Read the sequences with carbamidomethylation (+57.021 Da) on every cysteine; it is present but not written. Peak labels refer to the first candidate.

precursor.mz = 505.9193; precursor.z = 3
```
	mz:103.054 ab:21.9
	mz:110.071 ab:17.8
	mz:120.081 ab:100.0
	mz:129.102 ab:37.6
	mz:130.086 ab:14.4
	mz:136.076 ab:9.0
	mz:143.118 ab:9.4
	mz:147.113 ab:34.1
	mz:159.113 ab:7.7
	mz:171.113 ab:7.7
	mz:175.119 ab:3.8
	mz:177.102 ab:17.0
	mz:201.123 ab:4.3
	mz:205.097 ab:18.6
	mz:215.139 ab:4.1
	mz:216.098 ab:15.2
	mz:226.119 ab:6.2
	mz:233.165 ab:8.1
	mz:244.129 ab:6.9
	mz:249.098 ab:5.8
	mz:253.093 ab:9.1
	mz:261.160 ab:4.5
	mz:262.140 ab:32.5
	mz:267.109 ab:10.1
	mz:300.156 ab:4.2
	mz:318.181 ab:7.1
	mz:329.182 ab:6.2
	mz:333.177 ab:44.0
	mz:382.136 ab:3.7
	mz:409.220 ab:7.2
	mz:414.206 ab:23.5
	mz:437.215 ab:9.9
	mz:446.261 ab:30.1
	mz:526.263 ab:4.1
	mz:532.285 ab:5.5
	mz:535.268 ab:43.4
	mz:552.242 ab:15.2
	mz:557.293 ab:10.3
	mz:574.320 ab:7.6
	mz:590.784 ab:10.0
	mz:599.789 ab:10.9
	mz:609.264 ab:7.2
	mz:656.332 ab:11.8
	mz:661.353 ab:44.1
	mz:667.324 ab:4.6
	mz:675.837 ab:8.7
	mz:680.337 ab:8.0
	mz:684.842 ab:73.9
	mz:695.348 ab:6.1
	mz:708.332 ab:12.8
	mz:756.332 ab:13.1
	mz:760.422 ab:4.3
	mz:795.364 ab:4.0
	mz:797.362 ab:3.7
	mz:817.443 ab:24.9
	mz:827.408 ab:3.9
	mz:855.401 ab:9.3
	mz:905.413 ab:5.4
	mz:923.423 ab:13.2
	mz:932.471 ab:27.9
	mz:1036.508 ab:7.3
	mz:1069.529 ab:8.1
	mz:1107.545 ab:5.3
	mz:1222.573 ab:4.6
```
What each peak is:
H immonium	110.07
F immonium	120.08
y(1)-H2O	129.10
y(1)-NH3	130.09
int. GL-CO	143.12
y(1)	147.11
int. GL	171.11
a(2)	177.10
b(2)	205.10
int. SQ	216.10
y(2)-H2O	244.13
int. EH-H2O	249.10
int. HN(+0.98)	253.09
y(2)	262.14
int. EH	267.11
int. GLE	300.16
b(3)	318.18
int. SQI	329.18
y(3)	333.18
int. EHN(+0.98)	382.14
int. GLEH	437.22
y(4)	446.26
y(10)-H2O 2+	526.26
y(10) 2+	535.27
y(5)-NH3	557.29
y(5)	574.32
y(11)-H2O 2+	590.78
y(11) 2+	599.79
y(12) 2+	656.33
y(6)	661.35
y(13)-H2O 2+	675.84
y(13) 2+	684.84
b(7)	756.33
y(7)	760.42
y(8)	817.44
a(8)	827.41
b(8)	855.40
y(9)	932.47
y(10)	1069.53
Leading candidate: FGLEHN(+0.98)GVSQIADK (99%)
Modified residues: deamidation on N6
Chemical formula: C66H102N18O23
Calculated monoisotopic mass: 1514.7365 Da
Mass error: -0.3 ppm
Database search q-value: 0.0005
Protein: Formate dehydrogenase, catalytic subunit alpha FdhA (fdhA3, A0AA86AQU3)
Taxon: Sulfurospirillum multivorans
Measured neutral mass: 1514.736 Da
Residues whose order the peaks leave open: none

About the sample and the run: Species listed for the study: Sulfurospirillum multivorans and Sulfurospirillum cavolei NBRC 109482. Experimental condition: material: cells; extract: crude extract, short SDS gel cleanup. Cleavage enzyme: trypsin. Instrument: Orbitrap Fusion (fragmentation by HCD).